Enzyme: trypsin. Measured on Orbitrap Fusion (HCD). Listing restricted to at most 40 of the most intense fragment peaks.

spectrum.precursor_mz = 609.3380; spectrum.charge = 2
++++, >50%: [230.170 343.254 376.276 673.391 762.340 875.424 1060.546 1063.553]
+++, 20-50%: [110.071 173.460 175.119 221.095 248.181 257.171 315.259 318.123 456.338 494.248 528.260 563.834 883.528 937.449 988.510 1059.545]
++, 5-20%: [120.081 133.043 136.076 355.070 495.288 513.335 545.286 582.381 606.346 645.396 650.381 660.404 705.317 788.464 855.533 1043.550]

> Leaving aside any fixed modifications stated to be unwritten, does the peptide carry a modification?
Yes, it has a TMT 6/10/11-plex tag on the N-terminus, carbamidomethylation on C4 and carbamidomethylation on C7.

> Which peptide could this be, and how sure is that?
[TMT6plex]-LIGC[Carbamidomethyl]PLC[Carbamidomethyl]R [firm, 99%]

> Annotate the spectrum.
ion	m/z
intact tag	230.170
b4	673.391
y7	875.424
b1	343.254
y6	762.340
y1	175.119
b6	883.528
y2-NH3	318.123
b2	456.338
a1	315.259
y4-NH3	528.260
a4	645.396
y4	545.286
immonium C(cam)	133.043
b7	1043.550
a6	855.533
y5	705.317

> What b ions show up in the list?
b1, b2, b4, b6 and b7.

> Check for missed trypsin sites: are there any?
Zero.

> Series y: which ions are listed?
y1, y4, y5, y6 and y7.

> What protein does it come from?
Glypican-2 (GPC2, Q8N158), residues 257 to 264.